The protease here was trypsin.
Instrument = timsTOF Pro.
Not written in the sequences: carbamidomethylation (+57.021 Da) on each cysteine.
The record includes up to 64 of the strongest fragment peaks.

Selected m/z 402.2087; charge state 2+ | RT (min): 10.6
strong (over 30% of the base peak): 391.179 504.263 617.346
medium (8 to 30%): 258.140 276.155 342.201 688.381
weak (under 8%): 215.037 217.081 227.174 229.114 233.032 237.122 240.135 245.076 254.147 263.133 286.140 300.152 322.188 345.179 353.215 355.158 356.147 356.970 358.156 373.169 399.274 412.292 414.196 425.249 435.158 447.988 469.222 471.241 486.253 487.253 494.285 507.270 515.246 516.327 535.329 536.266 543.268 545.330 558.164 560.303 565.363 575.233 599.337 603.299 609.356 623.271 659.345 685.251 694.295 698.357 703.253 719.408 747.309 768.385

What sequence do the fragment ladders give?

Since the precursor at m/z 402.2087 has charge 2+, its neutral mass is 802.403 Da.

y series, C-terminal end first, starting from the mass of water plus a proton (19.018):
y2 276.155: +257.137 = a gap that fits E + K, or R + T (order open)
y3 391.179: +115.024 = D
y4 504.263: +113.084 = L/I
y5 617.346: +113.083 = L/I
y6 688.381: +71.035 = A
Step from the final y ion to the whole peptide (MH+): 115.03 = D

Partial sequence: DALLD<257.137>. Mass does not tell L from I, so L stands for either.

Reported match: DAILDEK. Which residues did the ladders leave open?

- EK: calculated 257.138, observed 257.137
Its calculated mass is 802.407 Da, and the precursor gives 802.403.

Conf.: 99%
Peak annotations: 504.26 y4+; 617.35 y5+; 391.18 y3+; 276.16 y2+; 258.14 y2-H2O+; 688.38 y6+; 342.20 internal ILD; 599.34 y5-H2O+; 358.16 internal LDE; 471.24 internal ILDE; 373.17 y3-H2O+; 300.15 b3+; 227.17 internal IL; 245.08 internal DE; 486.25 y4-H2O+; 217.08 internal DE-CO